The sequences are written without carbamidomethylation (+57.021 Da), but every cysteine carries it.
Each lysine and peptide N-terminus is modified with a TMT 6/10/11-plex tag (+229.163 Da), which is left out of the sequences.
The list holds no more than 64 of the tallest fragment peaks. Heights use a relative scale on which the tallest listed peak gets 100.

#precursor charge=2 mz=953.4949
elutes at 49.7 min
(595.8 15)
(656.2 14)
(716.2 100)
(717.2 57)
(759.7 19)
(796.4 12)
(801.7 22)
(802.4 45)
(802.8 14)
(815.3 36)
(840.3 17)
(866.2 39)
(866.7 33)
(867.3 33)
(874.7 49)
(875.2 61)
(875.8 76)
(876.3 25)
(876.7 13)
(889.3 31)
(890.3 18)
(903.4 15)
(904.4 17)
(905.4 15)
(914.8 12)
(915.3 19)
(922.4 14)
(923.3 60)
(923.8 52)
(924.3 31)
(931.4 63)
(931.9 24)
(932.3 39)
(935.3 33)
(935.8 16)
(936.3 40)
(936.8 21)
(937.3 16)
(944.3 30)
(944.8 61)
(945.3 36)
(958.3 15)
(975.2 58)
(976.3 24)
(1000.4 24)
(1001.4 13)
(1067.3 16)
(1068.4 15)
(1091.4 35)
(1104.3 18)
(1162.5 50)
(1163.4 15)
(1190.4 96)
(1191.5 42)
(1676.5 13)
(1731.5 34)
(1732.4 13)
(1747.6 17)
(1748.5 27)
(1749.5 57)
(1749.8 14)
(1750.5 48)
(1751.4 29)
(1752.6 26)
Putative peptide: GTGKECVPNSNER 0.99
Modifications: only the fixed ones
Chemical formula: C72[13C]8H134N22[15N]2O27S
Error: -1.4 ppm
Cleavages seen: 6 of 12
Protein: Serotransferrin (TF, Q29443)
Organism: Bos taurus
Measured neutral mass: 1904.975 Da
Order not fixed by the main ion series: G1-T2, G3-K4, P8-E12
Fragment annotation: [(716.2, "y6"), (815.3, "y7"), (975.2, "y8"), (1104.3, "y9"), (759.7, "y11(2+)"), (802.4, "b4"), (931.4, "b5"), (1091.4, "b6"), (1190.4, "b7"), (595.8, "b7(2+)"), (866.2, "b12(2+)"), (958.3, "y8-NH3"), (903.4, "a5"), (944.8, "p-H2O(2+)"), (945.3, "p-NH3(2+)"), (717.2, "y6 13C"), (976.3, "y8 13C"), (1191.5, "b7 13C")]

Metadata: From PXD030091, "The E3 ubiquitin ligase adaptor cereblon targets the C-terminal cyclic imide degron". Organisms in this study: Homo sapiens and Bos taurus. The digest was prepared with trypsin. Instrument = Orbitrap Fusion Lumos; fragmentation = CID. Fragments were measured at unit resolution, so match them within 0.5 m/z.